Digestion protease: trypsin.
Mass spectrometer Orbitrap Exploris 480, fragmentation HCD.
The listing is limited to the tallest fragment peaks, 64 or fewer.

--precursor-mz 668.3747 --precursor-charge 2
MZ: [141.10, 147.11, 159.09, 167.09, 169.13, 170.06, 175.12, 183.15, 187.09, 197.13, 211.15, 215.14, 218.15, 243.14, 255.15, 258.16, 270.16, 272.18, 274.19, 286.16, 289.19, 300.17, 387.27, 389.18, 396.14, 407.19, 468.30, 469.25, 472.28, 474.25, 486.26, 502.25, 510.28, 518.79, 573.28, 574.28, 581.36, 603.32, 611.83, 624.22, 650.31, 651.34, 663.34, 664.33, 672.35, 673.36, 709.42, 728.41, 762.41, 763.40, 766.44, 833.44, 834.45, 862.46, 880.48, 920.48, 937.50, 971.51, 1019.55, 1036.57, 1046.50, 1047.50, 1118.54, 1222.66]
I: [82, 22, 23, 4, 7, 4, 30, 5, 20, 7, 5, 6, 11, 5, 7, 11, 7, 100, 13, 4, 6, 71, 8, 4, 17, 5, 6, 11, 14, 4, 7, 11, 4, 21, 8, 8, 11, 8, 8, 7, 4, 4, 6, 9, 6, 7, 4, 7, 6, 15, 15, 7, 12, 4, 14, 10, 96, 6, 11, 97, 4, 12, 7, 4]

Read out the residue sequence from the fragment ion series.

Neutral mass 1334.735 Da (precursor m/z 668.3747, 2+).

Start at 19.018 (water plus a proton) and follow the y series from the C-terminus:
y1 175.12: +156.10 = R
y2 274.19: +99.07 = V
y3 387.27: +113.08 = L/I
y4 581.36: +194.09 = H(+57.02)
y5 709.42: +128.06 = Q
y6 766.44: +57.02 = G
y7 880.48: +114.04 = N
y8 937.50: +57.02 = G
y9 1036.57: +99.07 = V
y10 1222.66: +186.09 = W
What is left from the last y ion to MH+: 113.08 = L/I

The peptide matched here is LWVGNGQH[+57.0215]IVR; its mass is calculated as 1334.721 Da. The steps do not tell L from I, so the letters chosen there are not shown by the ladders.

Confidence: 90%
Interpreted peaks: {"y1": 175.12, "y2": 274.19, "y3": 387.27, "y4": 581.36, "y5": 709.42, "y6": 766.44, "y7": 880.48, "y8": 937.50, "y8^2": 469.25, "y9": 1036.57, "y9^2": 518.79, "y10": 1222.66, "y10^2": 611.83, "b2": 300.17, "y8-17": 920.48, "y9-17": 1019.55, "y9-17^2": 510.28, "y10-17^2": 603.32, "a2": 272.18, "int WV-28": 258.16, "int WV": 286.16, "immonium W": 159.09}